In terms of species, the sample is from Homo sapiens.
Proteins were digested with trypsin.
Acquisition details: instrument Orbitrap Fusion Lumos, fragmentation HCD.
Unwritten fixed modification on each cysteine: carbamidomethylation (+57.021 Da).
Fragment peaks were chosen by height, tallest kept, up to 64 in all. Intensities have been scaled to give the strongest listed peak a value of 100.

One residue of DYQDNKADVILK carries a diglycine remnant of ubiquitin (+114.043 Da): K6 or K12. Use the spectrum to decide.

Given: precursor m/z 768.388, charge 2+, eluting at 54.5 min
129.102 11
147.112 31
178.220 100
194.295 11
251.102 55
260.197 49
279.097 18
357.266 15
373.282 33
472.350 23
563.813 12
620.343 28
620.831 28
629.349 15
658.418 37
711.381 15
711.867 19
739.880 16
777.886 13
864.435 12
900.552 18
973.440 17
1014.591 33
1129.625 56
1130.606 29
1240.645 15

Assigned site K6: DYQDNK(+114.04)ADVILK. K6 fits y2 at 260.197, y3 at 373.282 and y6 at 658.418; the alternative, K12, fails to.

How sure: 0.99
Labelled peaks:
1129.625 y9
251.102 a2
260.197 y2
658.418 y6
373.282 y3
1014.591 y8
147.112 y1
620.343 y10-H2O++
620.831 y10-NH3++
472.350 y4
279.097 b2
900.552 y7
629.349 y10++
1240.645 y10-NH3
129.102 y1-H2O